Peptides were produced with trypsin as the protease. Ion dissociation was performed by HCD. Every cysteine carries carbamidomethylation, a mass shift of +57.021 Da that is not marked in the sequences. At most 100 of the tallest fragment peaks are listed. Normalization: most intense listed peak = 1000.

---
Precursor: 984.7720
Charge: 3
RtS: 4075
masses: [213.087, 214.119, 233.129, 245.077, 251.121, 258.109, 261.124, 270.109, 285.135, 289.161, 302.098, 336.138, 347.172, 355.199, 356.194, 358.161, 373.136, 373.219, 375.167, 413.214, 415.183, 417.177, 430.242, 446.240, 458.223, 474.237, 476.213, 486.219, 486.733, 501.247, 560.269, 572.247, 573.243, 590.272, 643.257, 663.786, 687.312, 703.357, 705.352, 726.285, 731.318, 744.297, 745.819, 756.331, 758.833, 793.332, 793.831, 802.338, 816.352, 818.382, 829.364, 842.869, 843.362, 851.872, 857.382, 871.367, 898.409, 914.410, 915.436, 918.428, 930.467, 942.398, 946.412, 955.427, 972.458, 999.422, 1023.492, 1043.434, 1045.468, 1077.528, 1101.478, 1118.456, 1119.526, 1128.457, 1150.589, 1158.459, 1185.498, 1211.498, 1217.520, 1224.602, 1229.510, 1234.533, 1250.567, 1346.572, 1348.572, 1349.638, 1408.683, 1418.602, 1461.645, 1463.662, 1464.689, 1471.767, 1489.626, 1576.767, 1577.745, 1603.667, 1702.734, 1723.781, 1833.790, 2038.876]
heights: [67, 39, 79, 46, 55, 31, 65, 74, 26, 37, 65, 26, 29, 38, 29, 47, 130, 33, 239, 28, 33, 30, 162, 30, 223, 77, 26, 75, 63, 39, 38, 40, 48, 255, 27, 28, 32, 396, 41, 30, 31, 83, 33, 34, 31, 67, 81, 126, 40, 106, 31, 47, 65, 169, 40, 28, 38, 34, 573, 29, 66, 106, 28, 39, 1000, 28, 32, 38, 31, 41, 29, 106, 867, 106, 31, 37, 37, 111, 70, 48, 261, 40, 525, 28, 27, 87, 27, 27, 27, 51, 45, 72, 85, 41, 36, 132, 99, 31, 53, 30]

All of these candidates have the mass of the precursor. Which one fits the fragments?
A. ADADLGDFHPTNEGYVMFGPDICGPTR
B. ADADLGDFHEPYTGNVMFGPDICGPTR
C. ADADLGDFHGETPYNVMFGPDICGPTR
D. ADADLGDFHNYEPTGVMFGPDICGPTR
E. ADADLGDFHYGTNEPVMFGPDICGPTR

Answer: C
Matched b and y ions by option: 22 for A, 24 for B, 28 for C, 22 for D and 22 for E.

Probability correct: 99%
Explained peaks:
213.087  internal PD
214.119  internal NV
233.129  internal PY-28
258.109  b3
261.124  internal PY
270.109  internal GPD
285.135  internal FH
302.098  internal DAD
336.138  internal MFG
356.194  y3-17
373.136  b4
373.219  y3
375.167  internal PYN
413.214  y4-17
415.183  internal DADL
417.177  internal FGPD
430.242  y4
458.223  y8^2+
474.237  internal PYNV
476.213  internal TPYN
486.219  b5
486.733  y9^2+
560.269  y10^2+
573.243  y5-17
590.272  y5
663.786  b13^2+
703.357  y6
793.332  b15-18^2+
793.831  b15-17^2+
802.338  b15^2+
818.382  y7
842.869  b16-18^2+
843.362  b16-17^2+
851.872  b16^2+
898.409  y8-17
915.436  y8
942.398  b9
955.427  y9-17
972.458  y9
999.422  b10
1119.526  y10
1128.457  b11
1211.498  b12-18
1229.510  b12
1250.567  y11
1349.638  y12
1489.626  b14
1603.667  b15
1702.734  b16
1723.781  y15
1833.790  b17